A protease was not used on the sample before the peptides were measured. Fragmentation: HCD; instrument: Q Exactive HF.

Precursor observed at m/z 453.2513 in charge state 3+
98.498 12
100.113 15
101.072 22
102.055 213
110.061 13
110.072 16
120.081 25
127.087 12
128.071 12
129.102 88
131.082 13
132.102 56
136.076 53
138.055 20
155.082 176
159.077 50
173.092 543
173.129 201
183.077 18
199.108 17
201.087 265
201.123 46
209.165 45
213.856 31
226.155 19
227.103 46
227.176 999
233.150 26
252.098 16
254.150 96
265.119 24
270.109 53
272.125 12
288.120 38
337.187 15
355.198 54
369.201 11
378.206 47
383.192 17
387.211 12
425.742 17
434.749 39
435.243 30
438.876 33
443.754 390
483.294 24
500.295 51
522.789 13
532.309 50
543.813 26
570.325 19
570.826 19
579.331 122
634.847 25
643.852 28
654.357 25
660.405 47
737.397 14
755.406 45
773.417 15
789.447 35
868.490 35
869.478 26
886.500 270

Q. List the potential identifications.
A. AEASLPEKKGNTL, 0.99

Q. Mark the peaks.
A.
  173.092 a2+
  443.754 y8++
  886.500 y8+
  201.087 b2+
  102.055 Imm-E
  173.129 int SL-CO
  579.331 y11++
  132.102 y1+
  355.198 int PEK
  270.109 int EAS-H2O
  500.295 y9++
  159.077 int AS
  532.309 y5+
  660.405 y6+
  201.123 int SL
  227.103 int PE
  434.749 y8-H2O++
  288.120 int EAS
  789.447 y7+
  868.490 y8-H2O+
  435.243 y8-NH3++
  643.852 y12++
  233.150 y2+
  869.478 y8-NH3+
  543.813 y10++
  634.847 y12-H2O++
  654.357 int PEKKGN
  483.294 int PEKK
  570.826 y11-H2O++ isotope
  570.325 y11-H2O++
  183.077 b2-H2O+
  199.108 int PE-CO
  337.187 int PEK-H2O
  131.082 int AS-CO
  272.125 b3+

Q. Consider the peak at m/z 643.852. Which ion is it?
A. m/z 643.852 is y12++: the last 12 residues (EASLPEKKGNTL), charge 2+.

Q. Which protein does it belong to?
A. Nucleolar protein 16 (NOP16, Q9Y3C1), residues 99 to 111.